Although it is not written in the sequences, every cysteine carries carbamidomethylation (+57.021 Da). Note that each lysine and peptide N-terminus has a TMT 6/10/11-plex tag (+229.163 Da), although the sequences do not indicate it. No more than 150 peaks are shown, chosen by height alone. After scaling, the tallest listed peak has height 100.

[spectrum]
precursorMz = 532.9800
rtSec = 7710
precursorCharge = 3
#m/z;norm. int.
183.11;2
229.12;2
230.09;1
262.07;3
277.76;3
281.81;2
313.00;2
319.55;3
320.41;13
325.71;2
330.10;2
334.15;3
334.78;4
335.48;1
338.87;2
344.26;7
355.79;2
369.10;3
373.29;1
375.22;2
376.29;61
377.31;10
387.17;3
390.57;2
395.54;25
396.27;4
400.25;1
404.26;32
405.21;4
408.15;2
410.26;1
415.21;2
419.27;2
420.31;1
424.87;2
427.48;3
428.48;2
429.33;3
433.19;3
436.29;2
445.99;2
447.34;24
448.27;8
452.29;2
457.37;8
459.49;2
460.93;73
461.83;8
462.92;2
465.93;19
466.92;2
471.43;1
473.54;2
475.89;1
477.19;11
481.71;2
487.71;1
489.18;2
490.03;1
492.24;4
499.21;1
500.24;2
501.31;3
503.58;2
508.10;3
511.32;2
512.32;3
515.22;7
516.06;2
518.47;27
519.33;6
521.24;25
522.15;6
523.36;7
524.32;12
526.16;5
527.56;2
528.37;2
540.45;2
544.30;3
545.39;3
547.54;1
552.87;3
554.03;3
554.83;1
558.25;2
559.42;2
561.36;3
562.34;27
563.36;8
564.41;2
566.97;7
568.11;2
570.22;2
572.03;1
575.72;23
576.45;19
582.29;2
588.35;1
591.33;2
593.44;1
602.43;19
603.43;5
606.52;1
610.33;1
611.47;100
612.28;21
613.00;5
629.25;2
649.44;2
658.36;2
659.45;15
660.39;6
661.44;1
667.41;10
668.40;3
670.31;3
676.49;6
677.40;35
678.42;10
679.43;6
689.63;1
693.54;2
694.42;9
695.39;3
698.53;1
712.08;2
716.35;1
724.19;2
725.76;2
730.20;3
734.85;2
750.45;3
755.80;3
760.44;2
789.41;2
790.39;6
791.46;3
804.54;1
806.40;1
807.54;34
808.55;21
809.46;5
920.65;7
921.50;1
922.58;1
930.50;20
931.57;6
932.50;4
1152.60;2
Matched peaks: y1 = 376.29, y2 = 447.34, y3 = 562.34, y4 = 677.40, y5 = 790.39, b2 = 492.24, b4 = 694.42, b5 = 807.54, b5²⁺ = 404.26, b6 = 920.65, b6²⁺ = 460.93, b7²⁺ = 518.47, b8²⁺ = 575.72, b9²⁺ = 611.47, y2-H2O = 429.33, y4-H2O = 659.45, b9-H2O²⁺ = 602.43, b5-H2O²⁺ or y5²⁺ = 395.54, y1 iso1 = 377.31, y2 iso1 = 448.27, y3 iso1 = 563.36, y4 iso1 = 678.42, b4 iso1 = 695.39, y5 iso1 = 791.46, b5 iso1 = 808.55, b6 iso1 = 921.50
ID: YVTTILDDAK (0.99)
Mods: only the fixed ones; Elemental formula: C67[13C]8H123N13[15N]2O22; Theoretical neutral mass: 1595.9176 Da; Precursor error: +0.3 ppm; Neutral mass: 1595.918 Da

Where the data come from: Organism(s): Homo sapiens. Enzyme used for proteolysis: trypsin. MS instrument: Orbitrap Fusion | fragmentation: CID. The fragment scans are low resolution (about ±0.5 m/z).